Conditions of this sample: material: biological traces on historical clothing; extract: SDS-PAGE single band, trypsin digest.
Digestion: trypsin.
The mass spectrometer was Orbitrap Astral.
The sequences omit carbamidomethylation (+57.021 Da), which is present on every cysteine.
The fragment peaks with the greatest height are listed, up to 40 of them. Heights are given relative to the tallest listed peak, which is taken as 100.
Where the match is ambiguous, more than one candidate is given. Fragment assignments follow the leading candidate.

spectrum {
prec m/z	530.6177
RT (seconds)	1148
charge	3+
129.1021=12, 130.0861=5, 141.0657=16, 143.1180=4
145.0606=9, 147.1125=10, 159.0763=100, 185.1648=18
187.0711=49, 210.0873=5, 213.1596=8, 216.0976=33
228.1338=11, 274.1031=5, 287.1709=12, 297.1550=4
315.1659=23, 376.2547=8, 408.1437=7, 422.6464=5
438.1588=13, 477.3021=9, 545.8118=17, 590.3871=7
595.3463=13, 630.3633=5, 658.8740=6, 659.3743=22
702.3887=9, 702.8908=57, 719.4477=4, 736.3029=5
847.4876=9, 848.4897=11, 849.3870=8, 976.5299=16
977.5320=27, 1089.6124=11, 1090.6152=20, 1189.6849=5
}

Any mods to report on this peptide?
No modification to report.

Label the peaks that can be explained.
  129.1021 y1-H2O
  130.0861 y1-NH3
  147.1125 y1
  159.0763 a2
  187.0711 b2
  216.0976 internal ASG
  228.1338 internal GAV
  274.1031 b3
  315.1659 internal SGAV
  376.2547 y3
  477.3021 y4
  590.3871 y5
  630.3633 y11^2
  658.8740 y12^2
  702.3887 y13^2
  847.4876 y7
  976.5299 y8
  1089.6124 y9

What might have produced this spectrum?
DASGAVIEEQITTKK
Est. probability: 99%
Other possibilities: none in contention

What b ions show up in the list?
b2 and b3.

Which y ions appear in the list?
y1, y3, y4, y5, y7, y8, y9, y11, y12 and y13.

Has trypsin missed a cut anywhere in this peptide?
n = 1; after K14.